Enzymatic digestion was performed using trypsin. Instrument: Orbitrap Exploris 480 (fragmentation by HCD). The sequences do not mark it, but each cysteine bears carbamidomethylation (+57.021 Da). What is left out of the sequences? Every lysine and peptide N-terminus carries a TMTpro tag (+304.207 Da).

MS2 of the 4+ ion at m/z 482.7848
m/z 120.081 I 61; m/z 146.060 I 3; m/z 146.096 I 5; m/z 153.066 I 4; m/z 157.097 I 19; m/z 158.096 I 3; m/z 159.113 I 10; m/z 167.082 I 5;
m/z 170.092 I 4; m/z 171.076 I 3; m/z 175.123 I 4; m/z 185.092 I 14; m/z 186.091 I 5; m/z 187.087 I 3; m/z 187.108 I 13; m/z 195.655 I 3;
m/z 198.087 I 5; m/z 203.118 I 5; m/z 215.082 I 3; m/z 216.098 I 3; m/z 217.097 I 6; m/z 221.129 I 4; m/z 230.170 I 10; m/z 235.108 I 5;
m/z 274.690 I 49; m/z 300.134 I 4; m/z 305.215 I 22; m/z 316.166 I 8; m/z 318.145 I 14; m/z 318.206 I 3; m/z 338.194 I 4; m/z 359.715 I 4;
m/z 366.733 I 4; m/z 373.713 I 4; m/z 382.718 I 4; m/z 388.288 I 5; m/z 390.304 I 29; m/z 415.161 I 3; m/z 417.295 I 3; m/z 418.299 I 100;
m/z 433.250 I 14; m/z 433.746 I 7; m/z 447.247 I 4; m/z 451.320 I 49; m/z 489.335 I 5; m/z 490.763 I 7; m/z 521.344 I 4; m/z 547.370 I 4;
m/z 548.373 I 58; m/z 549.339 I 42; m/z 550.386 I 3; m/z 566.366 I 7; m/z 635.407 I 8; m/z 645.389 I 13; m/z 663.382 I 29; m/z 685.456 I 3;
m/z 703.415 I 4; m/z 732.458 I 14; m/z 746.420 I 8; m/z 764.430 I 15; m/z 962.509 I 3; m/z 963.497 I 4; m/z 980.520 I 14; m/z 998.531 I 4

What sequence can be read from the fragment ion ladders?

In neutral form, the 4+ precursor at m/z 482.7848 has a mass of 1927.110 Da.

y series, read from the C-terminus, beginning at water plus a proton (19.018):
y1 451.320: +432.302 = K(+304.21)
y2 548.373: +97.053 = P
y3 635.407: +87.034 = S
y4 732.458: +97.051 = P
From the final y ion to the whole peptide (MH+): 1195.66 = unidentified residues

We read the b series from the N-terminus, starting from a proton (1.007):
b1 418.299: +417.292 = L/I with the terminal +304.21
b2 549.339: +131.040 = M
b3 663.382: +114.043 = N
b4 764.430: +101.048 = T
b6 998.531: +234.101 = a gap that fits A + Y, or F + S, or H + P (order open)

Given the precursor mass, the b ion at 998.531 and the y ion at 732.458 break bonds that are 198.14 apart: a mass that would fit V + V

Together the steps give LMNT<234.101><198.14>PSPK, with each open stretch written as its mass. Read L as L or I.

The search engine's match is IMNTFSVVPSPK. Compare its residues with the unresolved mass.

234.101: FS, 234.100 by calculation
198.14: VV, 198.137 by calculation
The whole peptide comes to 1927.110 Da, against 1927.110 measured.

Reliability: 99%
Interpreted peaks: imm. F = 120.081; int PS-CO = 157.097; int SV-CO = 159.113; int PS-H2O = 167.082; int PS = 185.092; int SV = 187.108; int NT-H2O = 198.087; int NT = 216.098; int FS-H2O = 217.097; int FS = 235.108; y2++ = 274.690; whole tag = 305.215; y3++ = 318.206; y4++ = 366.733; a1 = 390.304; b1 = 418.299; y1 = 451.320; a2 = 521.344; y2 = 548.373; b2 = 549.339; y3 = 635.407; b3 = 663.382; y4 = 732.458; b4-H2O = 746.420; b4 = 764.430; b6-H2O = 980.520; b6 = 998.531